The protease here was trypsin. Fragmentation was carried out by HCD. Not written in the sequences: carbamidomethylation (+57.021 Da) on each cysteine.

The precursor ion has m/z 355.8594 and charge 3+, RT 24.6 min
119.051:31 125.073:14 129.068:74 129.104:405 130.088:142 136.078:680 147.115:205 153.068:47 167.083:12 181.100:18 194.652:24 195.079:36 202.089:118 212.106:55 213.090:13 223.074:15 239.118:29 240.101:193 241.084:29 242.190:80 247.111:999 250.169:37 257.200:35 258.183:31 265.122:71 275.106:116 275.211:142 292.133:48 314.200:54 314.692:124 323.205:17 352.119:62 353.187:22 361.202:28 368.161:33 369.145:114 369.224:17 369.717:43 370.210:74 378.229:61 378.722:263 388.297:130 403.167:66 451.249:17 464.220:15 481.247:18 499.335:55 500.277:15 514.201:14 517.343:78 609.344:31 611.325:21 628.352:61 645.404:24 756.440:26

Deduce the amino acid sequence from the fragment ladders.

The precursor is at m/z 355.8594, its charge is 3+, and its neutral mass is 1064.556 Da.

y ions in order from the C-terminus, measured from water plus a proton (19.018):
y1 147.115: +128.097 = K
y2 275.211: +128.096 = K
y3 388.297: +113.086 = L/I
y4 517.343: +129.046 = E
y5 645.404: +128.061 = Q
From the end of the y ladder to the whole peptide (MH+): 420.16 = an unresolved gap

From these steps alone: <gap 420.16>QELKK. Any L could be I.

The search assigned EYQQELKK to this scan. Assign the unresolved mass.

Gap 420.16 -> EYQ (420.164)
Calculated mass 1064.550 Da; observed 1064.556 Da.

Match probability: 0.99
Assignments: 147.115 = y1, 275.211 = y2, 388.297 = y3, 194.652 = y3(2+), 517.343 = y4, 645.404 = y5, 323.205 = y5(2+), 129.104 = y1-18, 130.088 = y1-17, 257.200 = y2-18, 258.183 = y2-17, 499.335 = y4-18, 250.169 = y4-18(2+), 314.200 = y5-18(2+), 314.692 = y5-17(2+), 756.440 = y6-17, 378.229 = y6-18(2+), 378.722 = y6-17(2+), 275.106 = b2-18, 403.167 = b3-18, 265.122 = a2, 242.190 = LK internal, 292.133 = YQ internal, 136.078 = imm. Y